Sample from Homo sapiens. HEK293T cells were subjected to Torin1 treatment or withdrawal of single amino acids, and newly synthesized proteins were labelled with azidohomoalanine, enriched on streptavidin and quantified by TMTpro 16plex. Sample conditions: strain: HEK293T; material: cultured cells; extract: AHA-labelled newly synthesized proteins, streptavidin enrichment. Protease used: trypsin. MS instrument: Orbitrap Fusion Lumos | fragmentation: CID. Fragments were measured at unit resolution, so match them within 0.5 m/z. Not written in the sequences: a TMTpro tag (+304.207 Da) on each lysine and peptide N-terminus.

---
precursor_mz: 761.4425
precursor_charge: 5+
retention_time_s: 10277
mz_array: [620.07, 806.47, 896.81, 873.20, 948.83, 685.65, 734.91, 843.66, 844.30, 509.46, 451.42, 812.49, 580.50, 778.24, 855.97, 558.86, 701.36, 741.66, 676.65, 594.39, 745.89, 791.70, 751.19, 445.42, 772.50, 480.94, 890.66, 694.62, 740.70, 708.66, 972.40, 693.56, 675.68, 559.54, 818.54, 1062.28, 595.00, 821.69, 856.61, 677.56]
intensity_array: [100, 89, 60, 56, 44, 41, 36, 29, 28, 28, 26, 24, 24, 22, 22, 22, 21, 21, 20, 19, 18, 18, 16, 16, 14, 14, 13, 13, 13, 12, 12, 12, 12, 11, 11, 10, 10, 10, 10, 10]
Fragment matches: y(1) 451.42; y(2) 580.50; y(5)++ 620.07; y(6)++ 676.65; y(8)++ 791.70; y(14)+++ 734.91; y(16)+++ 806.47; y(18)+++ 873.20; y(19)+++ 896.81; y(21)+++ 948.83; y(22)+++ 972.40; b(5) 818.54; b(19)++ 1062.28; y(10)++ or y(19)-H2O+++ 890.66
Leading candidate: TALLDAAGVASLLTTAEVVVTEIPKEEK plus a sodium ion in place of a proton (+21.982 Da), site not determined
Confidence: 0.90
Precursor neutral mass: 3802.176 Da